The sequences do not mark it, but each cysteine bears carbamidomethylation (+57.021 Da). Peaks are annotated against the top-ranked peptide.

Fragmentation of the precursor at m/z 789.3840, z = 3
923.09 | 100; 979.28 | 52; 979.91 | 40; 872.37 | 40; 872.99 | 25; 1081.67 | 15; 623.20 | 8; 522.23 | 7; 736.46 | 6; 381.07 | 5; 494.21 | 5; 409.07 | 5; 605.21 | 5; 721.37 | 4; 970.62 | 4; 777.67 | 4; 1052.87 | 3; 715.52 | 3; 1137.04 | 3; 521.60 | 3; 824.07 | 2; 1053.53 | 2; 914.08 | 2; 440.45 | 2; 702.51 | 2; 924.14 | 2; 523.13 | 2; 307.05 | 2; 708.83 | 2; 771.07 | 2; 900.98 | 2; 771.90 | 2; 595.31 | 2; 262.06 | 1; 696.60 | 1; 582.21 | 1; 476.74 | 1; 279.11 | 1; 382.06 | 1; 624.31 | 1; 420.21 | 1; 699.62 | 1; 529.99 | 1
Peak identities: 824.07 y15(2+); 872.37 y16(2+) +P; 923.09 y17(2+) +T; 979.28 y18(2+) +I; 1052.87 y19(2+) +F; 1081.67 y20(2+) +G; 721.37 y20(3+); 409.07 b4; 522.23 b5 +I; 623.20 b6 +T; 914.08 y17-H2O(2+); 970.62 y18-H2O(2+); 605.21 b6-H2O; 381.07 a4; 494.21 a5; 523.13 b5 iso1; 624.31 b6 iso1
Candidate peptides:
#1 GFGFITPDDGGEDLFVHQSSLK 0.90
Explained intensity: 70%
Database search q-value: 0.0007
Precursor neutral mass: 2365.130 Da

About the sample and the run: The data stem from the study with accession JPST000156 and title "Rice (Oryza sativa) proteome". Taxon: Oryza sativa. Tryptic digests of cultured rice cell proteins, optionally fractionated by SCX or IEF; nanoLC-MS/MS on an LTQ Orbitrap hybrid ion trap-orbitrap. Conditions of this sample: material: undifferentiated cultured cells; extract: tryptic digest; fraction: SCX flow-through. Proteins were cut into peptides with trypsin. MS2 spectra: CID, acquired on LTQ Orbitrap. Fragments were measured at unit resolution, so match them within 0.5 m/z.